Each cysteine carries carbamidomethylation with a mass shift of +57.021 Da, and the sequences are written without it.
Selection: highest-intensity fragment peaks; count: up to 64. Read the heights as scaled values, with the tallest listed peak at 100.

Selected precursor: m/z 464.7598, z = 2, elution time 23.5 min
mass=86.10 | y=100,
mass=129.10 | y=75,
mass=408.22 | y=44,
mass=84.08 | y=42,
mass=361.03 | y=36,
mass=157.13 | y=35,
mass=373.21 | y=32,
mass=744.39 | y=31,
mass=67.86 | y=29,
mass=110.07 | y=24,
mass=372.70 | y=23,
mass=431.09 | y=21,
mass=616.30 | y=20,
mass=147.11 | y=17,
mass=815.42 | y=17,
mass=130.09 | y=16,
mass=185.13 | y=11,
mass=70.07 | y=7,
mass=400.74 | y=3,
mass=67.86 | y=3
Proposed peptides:
1. LAKNEPEK	firm, 99%
Mods: none
Mass error: +2.7 ppm
Share of listed intensity explained: 80%
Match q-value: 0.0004
Source protein: Chaperone protein HtpG (htpG, Q88FB9)
Organism: Pseudomonas putida
Measured neutral mass: 927.505 Da
Residues whose order the peaks leave open: N4-E5, P6-E7
Fragment matches: imm(L/I) at 86.10 | y(1)-H2O at 129.10 | y(7)²⁺ at 408.22 | imm(K-NH3) at 84.08 | a(2) at 157.13 | y(3) at 373.21 | y(6) at 744.39 | y(6)²⁺ at 372.70 | y(5) at 616.30 | y(1) at 147.11 | y(7) at 815.42 | y(1)-NH3 at 130.09 | b(2) at 185.13 | imm(P) at 70.07

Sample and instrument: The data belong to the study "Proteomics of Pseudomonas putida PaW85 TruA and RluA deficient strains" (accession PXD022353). The specimen is from Pseudomonas putida KT2440. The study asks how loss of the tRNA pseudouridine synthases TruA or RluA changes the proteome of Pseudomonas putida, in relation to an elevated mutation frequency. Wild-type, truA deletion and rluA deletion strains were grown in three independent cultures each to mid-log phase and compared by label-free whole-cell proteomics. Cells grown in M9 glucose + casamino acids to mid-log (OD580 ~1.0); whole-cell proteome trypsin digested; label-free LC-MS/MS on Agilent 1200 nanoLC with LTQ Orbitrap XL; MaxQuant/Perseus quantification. Sample conditions: strain: PaW85 (KT2440 isogenic); material: whole cells; genotype: wild type; medium: M9 glucose + casamino acids; time: mid-log phase. Proteins were cut into peptides with trypsin. Run on LTQ Orbitrap XL.